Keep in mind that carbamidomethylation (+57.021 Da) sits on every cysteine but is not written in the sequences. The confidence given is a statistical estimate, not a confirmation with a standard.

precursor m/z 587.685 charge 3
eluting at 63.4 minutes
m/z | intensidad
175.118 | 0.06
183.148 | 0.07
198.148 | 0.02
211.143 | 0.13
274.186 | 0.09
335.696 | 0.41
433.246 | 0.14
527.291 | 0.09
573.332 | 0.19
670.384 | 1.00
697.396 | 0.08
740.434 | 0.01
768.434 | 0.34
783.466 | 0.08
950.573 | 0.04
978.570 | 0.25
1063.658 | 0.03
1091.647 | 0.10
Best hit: AALRDAVAPLLPGLEVR 99%
Monoisotopic mass: 1760.0309 Da
Share of listed intensity explained: 100%
Backbone bonds with an ion: 9 of 16
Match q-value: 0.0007
Identified fragments:
  175.12 y1+
  183.15 internal PL-CO
  211.14 internal PL
  274.19 y2+
  335.70 y6++
  433.25 b9++
  527.29 b5+
  573.33 y5+
  670.38 y6+
  697.40 b7+
  740.43 a8+
  768.43 b8+
  783.47 y7+
  950.57 a10+
  978.57 b10+
  1063.66 a11+
  1091.65 b11+

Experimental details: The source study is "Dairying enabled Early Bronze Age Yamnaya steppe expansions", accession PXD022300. Sample details: organism: Homo sapiens; material: dental calculus (ancient). Proteolysis was carried out with trypsin. Tandem mass spectra were obtained on Q Exactive HF.